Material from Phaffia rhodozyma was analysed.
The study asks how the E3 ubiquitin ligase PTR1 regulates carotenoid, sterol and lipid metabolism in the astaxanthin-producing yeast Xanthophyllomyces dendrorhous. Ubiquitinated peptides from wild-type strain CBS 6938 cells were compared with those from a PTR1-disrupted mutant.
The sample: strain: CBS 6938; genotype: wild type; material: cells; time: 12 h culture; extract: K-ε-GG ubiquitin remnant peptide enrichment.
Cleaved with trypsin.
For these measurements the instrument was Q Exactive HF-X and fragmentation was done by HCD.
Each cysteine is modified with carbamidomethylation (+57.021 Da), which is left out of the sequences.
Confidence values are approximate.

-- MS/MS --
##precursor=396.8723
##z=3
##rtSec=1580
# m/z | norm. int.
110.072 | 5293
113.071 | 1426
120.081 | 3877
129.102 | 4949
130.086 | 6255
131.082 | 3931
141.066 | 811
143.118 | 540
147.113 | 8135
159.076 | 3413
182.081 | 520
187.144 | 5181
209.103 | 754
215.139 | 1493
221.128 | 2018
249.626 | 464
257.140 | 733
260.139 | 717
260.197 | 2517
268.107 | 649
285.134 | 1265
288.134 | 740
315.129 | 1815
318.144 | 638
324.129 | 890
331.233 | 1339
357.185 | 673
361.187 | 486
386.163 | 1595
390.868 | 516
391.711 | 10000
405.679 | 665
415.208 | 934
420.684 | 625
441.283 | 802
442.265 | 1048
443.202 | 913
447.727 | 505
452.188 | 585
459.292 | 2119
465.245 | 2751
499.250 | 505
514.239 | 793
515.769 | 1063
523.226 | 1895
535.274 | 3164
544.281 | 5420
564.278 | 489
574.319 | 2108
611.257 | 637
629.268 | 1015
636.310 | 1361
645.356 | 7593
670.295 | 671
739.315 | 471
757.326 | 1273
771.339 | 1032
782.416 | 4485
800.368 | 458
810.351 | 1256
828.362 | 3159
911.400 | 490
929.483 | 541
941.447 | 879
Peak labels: 110.072 -> H immonium; 120.081 -> F immonium; 129.102 -> y1-H2O; 130.086 -> y1-NH3; 131.082 -> a2; 141.066 -> b2-H2O; 147.113 -> y1; 159.076 -> b2; 209.103 -> int. HA; 257.140 -> int. FH-CO; 260.197 -> y2; 285.134 -> int. FH; 315.129 -> int. ADQ; 324.129 -> int. HAD; 331.233 -> y3; 390.868 -> prec-H2O^3+; 391.711 -> y7^2+; 420.684 -> b8-H2O^2+; 441.283 -> y4-H2O; 442.265 -> y4-NH3; 443.202 -> int. GTFH; 452.188 -> int. HADQ; 459.292 -> y4; 465.245 -> y8^2+; 515.769 -> y9^2+; 535.274 -> y10-H2O^2+; 544.281 -> y10^2+; 574.319 -> y5; 645.356 -> y6; 782.416 -> y7; 911.400 -> b9-H2O; 929.483 -> y8
Proposed peptide: TGTFHADQAIK
Probability: 99%
Formula: C52H81N15O17
Theoretical neutral mass: 1187.5935 Da
Precursor mass error: +1.3 ppm
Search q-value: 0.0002
Source protein: Succinate--CoA ligase [ADP-forming] subunit alpha, mitochondrial (A0A0F7SM56)
Position in protein: 50-60
Organism: Phaffia rhodozyma
Neutral mass: 1187.595 Da
Order taken from the database: none